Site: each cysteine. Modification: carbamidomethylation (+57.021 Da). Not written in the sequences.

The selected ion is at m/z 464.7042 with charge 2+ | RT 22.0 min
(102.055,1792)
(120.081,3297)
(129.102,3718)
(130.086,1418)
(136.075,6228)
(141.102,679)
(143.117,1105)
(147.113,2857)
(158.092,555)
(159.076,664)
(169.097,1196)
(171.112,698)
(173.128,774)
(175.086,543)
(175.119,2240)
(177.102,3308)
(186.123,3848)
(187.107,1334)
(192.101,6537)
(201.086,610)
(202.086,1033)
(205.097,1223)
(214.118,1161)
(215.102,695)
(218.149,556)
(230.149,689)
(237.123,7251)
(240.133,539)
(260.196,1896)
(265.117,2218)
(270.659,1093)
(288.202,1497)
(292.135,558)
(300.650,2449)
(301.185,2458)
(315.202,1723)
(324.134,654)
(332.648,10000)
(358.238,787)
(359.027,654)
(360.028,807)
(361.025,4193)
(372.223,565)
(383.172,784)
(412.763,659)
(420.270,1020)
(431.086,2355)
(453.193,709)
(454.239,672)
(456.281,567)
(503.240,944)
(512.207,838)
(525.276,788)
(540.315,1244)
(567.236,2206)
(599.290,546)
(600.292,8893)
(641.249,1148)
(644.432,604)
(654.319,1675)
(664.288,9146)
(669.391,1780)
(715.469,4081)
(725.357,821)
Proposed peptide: YTPNMM(+15.99)R
ID confidence: 55%
Lower-ranked matches: YTPNM(+15.99)MR, 45%
Too few site-determining ions to place the modification firmly.
Organism: Marchantia polymorpha; Observed mass: 927.394 Da
What each peak is (best match): 136.075 is immonium Y, 158.092 is y1-17, 175.119 is y1, 237.123 is a2, 265.117 is b2, 300.650 is y5-64^2, 324.134 is y5-17^2, 332.648 is y5^2, 383.172 is y6^2, 453.193 is y3, 503.240 is y4-64, 567.236 is y4, 600.292 is y5-64, 664.288 is y5
Likely also present: RAPEAEAEPAAPGK [z=3] - 147.113 is y1, 301.185 is y3, 372.223 is y4, 454.239 is b4, 525.276 is b5, 540.315 is y6, 654.319 is b6, 725.357 is b7

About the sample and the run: Species of origin: Marchantia polymorpha. Experimental condition: run type: fraction series; material: thallus with rhizoids; pooled conditions: Tak-1, Tak-2, Mpfer-1, Mpmri-1; extract: strong cation exchange fractionation; fraction: SCX fraction 7. Proteins were cut into peptides with trypsin. Peptides were fragmented with HCD and the spectra were recorded on Q Exactive Plus.